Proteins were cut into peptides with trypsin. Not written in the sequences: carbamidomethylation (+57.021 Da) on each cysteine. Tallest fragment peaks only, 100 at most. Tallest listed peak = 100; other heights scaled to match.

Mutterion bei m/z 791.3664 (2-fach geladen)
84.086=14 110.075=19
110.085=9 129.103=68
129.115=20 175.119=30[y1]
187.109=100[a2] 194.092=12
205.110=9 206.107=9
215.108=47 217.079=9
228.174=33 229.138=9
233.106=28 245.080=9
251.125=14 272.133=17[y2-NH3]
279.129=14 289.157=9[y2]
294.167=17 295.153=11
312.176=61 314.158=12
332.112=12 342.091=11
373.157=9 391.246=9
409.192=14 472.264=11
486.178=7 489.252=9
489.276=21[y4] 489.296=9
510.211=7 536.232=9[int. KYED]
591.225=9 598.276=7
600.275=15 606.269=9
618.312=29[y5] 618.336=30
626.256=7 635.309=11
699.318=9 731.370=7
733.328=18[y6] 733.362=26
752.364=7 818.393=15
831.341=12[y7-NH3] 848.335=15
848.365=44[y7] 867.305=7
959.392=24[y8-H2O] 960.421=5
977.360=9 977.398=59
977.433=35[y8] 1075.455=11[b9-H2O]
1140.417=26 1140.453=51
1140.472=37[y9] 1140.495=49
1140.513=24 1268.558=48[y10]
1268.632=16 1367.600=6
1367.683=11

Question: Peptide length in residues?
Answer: 13 amino acid residues.

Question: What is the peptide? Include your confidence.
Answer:
- DVVKYEDDESLNR (confidence 99%)